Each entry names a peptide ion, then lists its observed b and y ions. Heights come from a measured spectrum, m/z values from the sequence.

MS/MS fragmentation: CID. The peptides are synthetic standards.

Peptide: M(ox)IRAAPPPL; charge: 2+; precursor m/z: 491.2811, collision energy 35
(229.155 80) y2
(261.127 10) b2
(326.207 260) y3
(328.681 370) b6++
(361.221 20) y7++
(377.207 759) b7++
(417.228 30) b3
(423.260 939) y4
(425.734 460) b8++
(559.302 999) b5
(656.355 230) b6
(721.436 80) y7
(753.408 60) b7
(850.460 50) b8

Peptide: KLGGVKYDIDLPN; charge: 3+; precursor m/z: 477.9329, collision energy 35
(230.114 379) y2
(343.198 23) y3
(431.245 11) b8++
(455.298 92) b5
(487.787 46) b9++
(545.301 115) b10++
(601.843 999) b11++
(650.369 643) b12++
(652.348 23) y12++
(974.567 11) b9

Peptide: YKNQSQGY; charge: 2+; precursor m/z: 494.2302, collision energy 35
(182.081 490) y1
(239.103 280) y2
(267.637 30) b4++
(292.166 210) b2
(311.153 30) b5++
(367.161 200) y3
(375.182 90) b6++
(403.693 999) b7++
(406.208 90) b3
(412.698 390) y7++
(454.193 390) y4
(534.267 180) b4
(582.252 230) y5
(621.299 290) b5
(696.295 330) y6
(749.358 260) b6
(806.379 430) b7
(824.390 90) y7

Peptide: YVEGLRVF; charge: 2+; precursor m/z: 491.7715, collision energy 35
(166.086 30) y1
(263.139 310) b2
(265.155 30) y2
(359.698 10) b6++
(360.706 50) y6++
(392.182 100) b3
(409.232 50) b7++
(410.240 30) y7++
(421.256 110) y3
(449.203 70) b4
(534.340 60) y4
(562.287 60) b5
(591.361 290) y5
(718.388 60) b6
(720.404 999) y6
(817.457 90) b7
(819.472 30) y7

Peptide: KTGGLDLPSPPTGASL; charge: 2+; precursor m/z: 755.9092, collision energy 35
(347.193 10) y4
(457.277 60) b5
(545.293 50) y6
(572.304 200) b6
(611.327 30) b13++
(642.346 999) y7
(646.846 450) b14++
(685.388 949) b7
(690.362 519) b15++
(729.378 70) y8
(782.441 50) b8
(826.430 819) y9
(869.473 909) b9
(939.515 210) y10
(966.525 30) b10
(1054.542 50) y11
(1063.578 20) b11
(1164.626 100) b12
(1221.647 30) b13
(1224.647 10) y13
(1281.668 30) y14
(1292.684 80) b14

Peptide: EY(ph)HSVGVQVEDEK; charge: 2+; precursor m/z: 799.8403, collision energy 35
(276.155 260) y2
(373.080 60) b2
(374.180 30) y6++
(391.182 140) y3
(423.714 30) y7++
(426.668 10) b7++
(452.225 30) y8++
(501.759 140) y9++
(510.138 150) b3
(520.225 320) y4
(540.232 40) b9++
(597.170 170) b4
(604.753 190) b10++
(613.804 410) y11++
(619.293 270) y5
(662.266 30) b11++
(696.239 320) b5
(726.788 110) b12++
(735.319 430) y12++
(747.352 490) y6
(753.260 150) b6
(846.420 70) y7
(852.329 290) b7
(903.442 999) y8
(980.387 130) b8
(1002.510 310) y9
(1079.456 120) b9
(1089.542 410) y10
(1208.498 130) b10
(1226.601 90) y11
(1323.525 370) b11
(1452.568 120) b12
(1469.631 10) y12

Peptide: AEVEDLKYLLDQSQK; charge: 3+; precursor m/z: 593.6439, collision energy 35
(201.087 70) b2
(245.635 30) y4++
(275.171 60) y2
(300.155 60) b3
(303.148 30) y5++
(359.690 190) y6++
(362.203 160) y3
(393.206 50) b7++
(416.232 270) y7++
(429.198 90) b4
(474.737 190) b8++
(490.262 240) y4
(497.764 170) y8++
(531.279 689) b9++
(544.225 120) b5
(561.811 250) y9++
(587.821 140) b10++
(605.289 999) y5
(618.353 60) y10++
(645.335 250) b11++
(657.309 90) b6
(675.867 60) y11++
(709.364 360) b12++
(718.373 899) y6
(740.388 110) y12++
(752.880 290) b13++
(785.404 320) b7
(789.922 170) y13++
(816.909 879) b14++
(831.457 300) y7
(854.444 50) y14++
(948.467 460) b8
(994.520 30) y8
(1061.551 380) b9
(1174.635 30) b10

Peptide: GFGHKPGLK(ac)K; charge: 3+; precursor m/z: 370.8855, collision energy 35
(205.097 90) b2
(262.119 20) b3
(292.692 130) y5++
(312.666 10) b6++
(317.218 10) y2
(356.739 50) y6++
(399.178 10) b4
(425.269 90) y7++
(430.302 10) y3
(453.780 999) y8++
(482.772 20) b9++
(487.324 20) y4
(527.273 40) b5
(584.377 100) y5
(712.472 20) y6